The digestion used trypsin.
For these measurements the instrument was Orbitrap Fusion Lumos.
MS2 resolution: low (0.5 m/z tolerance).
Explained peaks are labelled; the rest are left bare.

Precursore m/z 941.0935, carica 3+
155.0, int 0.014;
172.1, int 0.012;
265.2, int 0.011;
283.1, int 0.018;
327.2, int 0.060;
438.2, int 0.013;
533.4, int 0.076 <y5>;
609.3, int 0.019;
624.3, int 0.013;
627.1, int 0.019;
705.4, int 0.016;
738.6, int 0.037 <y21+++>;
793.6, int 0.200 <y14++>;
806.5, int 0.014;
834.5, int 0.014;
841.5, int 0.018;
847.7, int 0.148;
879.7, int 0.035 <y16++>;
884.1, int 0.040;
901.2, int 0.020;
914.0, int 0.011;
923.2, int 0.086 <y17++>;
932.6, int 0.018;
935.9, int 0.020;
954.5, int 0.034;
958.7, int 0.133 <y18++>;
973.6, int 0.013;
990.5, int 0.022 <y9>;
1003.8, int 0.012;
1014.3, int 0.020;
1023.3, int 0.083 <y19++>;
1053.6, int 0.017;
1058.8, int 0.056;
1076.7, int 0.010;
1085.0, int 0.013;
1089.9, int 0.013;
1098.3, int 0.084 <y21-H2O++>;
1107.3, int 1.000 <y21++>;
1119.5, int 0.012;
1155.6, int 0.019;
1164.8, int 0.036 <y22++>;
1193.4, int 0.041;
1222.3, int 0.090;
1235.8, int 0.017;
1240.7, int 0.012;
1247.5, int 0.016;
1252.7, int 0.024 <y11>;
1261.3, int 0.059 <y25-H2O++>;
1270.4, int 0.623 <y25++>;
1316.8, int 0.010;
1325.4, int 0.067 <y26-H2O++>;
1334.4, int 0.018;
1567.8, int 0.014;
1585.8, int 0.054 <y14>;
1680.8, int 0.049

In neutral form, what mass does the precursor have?
Subtract 1.00728 from the m/z and multiply the result by 3: 2820.259 Da.

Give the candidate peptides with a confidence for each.
GPQPGGDPAEASGDGFEYVREGDLSGTR
Confidence: firm
Next best: none found

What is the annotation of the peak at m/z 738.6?
m/z 738.6 is assigned as y21+++, that is, the last 21 residues (PAEASGDGFEYVREGDLSGTR), charge 3+.

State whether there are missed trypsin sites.
The peptide has 1, after R20.

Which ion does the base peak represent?
m/z 1107.3, ion y21++, the last 21 residues (PAEASGDGFEYVREGDLSGTR), charge 2+.

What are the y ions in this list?
y5, y9, y11, y14, y16, y17, y18, y19, y21, y22 and y25.